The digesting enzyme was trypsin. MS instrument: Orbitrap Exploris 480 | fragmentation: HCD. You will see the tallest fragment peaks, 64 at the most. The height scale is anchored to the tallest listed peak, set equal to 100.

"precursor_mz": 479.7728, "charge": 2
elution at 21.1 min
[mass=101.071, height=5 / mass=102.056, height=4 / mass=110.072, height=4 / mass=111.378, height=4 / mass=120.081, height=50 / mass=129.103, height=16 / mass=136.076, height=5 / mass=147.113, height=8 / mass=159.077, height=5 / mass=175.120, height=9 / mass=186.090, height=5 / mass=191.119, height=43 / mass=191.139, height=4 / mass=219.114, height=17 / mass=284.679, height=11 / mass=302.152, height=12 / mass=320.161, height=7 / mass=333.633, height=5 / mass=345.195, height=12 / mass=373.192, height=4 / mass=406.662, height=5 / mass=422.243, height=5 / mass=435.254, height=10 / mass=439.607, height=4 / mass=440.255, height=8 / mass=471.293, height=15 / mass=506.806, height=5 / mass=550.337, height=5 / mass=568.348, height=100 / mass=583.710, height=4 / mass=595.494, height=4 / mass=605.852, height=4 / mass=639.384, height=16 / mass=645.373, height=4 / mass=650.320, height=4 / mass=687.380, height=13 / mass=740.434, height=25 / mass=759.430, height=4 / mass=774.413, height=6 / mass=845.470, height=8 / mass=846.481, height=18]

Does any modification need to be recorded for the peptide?
No, none to report.

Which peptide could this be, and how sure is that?
AFTAPPNLK (prob. 99%)

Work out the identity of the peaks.
120.081 [F immonium], 129.103 [y1-H2O], 147.113 [y1], 191.119 [a2], 219.114 [b2], 284.679 [y5^2], 302.152 [b3-H2O], 320.161 [b3], 373.192 [b4-H2O], 422.243 [PPNL internal], 435.254 [y8-H2O^2], 471.293 [y4], 568.348 [y5], 639.384 [y6], 740.434 [y7]